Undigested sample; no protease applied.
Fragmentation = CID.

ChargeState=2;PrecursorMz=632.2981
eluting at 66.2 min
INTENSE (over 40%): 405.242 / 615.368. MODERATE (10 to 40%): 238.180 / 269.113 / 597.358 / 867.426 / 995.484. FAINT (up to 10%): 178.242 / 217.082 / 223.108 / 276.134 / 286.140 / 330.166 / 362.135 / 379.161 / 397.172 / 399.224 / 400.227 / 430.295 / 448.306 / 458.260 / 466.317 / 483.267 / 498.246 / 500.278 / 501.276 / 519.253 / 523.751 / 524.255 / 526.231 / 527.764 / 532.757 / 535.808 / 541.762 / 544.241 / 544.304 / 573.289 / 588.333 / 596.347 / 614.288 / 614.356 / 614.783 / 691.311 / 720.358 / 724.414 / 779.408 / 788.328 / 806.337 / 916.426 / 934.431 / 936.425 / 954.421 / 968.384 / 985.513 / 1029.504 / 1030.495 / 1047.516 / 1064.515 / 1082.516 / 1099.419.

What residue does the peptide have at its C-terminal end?
Y, tyrosine.

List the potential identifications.
SELKDFFQSY 0.99

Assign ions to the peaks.
mz,ion
217.08,b2
269.11,y2
330.17,b3
379.16,y3-H2O
397.17,y3
458.26,b4
498.25,b8²⁺
526.23,y4-H2O
532.76,b9-H2O²⁺
541.76,b9²⁺
544.24,y4
573.29,b5
691.31,y5
720.36,b6
788.33,y6-H2O
806.34,y6
867.43,b7
916.43,y7-H2O
934.43,y7
995.48,b8
1029.50,y8-H2O
1030.50,y8-NH3
1047.52,y8
1064.52,b9-H2O
1082.52,b9

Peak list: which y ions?
y2, y3, y4, y5, y6, y7 and y8.

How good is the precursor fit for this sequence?
The calculated m/z is 632.2982, so the error is -0.2 ppm.

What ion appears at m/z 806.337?
m/z 806.337 corresponds to y6, i.e. the last 6 residues (DFFQSY), charge 1+.